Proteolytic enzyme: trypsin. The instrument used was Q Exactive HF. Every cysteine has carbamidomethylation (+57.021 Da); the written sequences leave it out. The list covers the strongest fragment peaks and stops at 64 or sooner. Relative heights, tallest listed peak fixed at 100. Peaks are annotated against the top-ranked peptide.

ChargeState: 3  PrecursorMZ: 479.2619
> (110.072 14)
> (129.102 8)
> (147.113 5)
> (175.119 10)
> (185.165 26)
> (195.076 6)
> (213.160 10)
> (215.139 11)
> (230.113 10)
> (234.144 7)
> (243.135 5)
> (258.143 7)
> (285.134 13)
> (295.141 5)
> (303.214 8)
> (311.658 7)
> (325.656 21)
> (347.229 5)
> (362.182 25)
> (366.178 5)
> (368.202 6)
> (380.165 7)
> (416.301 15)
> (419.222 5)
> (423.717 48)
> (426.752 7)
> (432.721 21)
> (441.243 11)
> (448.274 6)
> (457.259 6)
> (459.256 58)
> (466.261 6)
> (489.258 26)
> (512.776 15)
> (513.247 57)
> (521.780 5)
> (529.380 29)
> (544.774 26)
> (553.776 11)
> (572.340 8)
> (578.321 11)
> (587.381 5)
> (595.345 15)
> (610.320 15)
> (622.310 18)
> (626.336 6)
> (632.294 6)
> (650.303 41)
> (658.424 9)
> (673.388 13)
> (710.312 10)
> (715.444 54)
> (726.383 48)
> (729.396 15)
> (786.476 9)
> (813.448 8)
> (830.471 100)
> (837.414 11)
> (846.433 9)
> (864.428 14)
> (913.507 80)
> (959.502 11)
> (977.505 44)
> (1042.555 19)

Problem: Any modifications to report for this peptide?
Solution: Negative.

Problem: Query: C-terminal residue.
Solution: The residue is lysine (K).

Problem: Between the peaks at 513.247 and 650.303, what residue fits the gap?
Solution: The two peaks differ by 137.056; this matches histidine (H), residue mass 137.059.

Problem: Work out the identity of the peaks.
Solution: 147.11 [y_1]; 459.26 [y_4]; 572.34 [y_5]; 673.39 [y_6]; 786.48 [y_7]; 285.13 [b_2]; 513.25 [b_4]; 650.30 [b_5]; 325.66 [b_5²⁺]; 864.43 [b_7]; 432.72 [b_7²⁺]; 489.26 [b_8²⁺]; 129.10 [y_1-H2O]; 258.14 [y_2-NH3]; 441.24 [y_4-H2O]; 632.29 [b_5-H2O]; 846.43 [b_7-H2O]; 423.72 [b_7-H2O²⁺]; 959.50 [b_8-H2O]; 622.31 [a_5]; 366.18 [internal IDH]; 110.07 [Imm-H]

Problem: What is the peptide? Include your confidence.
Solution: HFIDHLTIPSQK (prob. 99%)
Further peaks fit a co-eluting peptide: LVLEM[Oxidation]DGEIIKR [z=3] - 175.12 [y_1]; 213.16 [b_2]; 303.21 [y_2]; 416.30 [y_3]; 529.38 [y_4]; 658.42 [y_5]; 715.44 [y_6]; 830.47 [y_7]; 977.51 [y_8]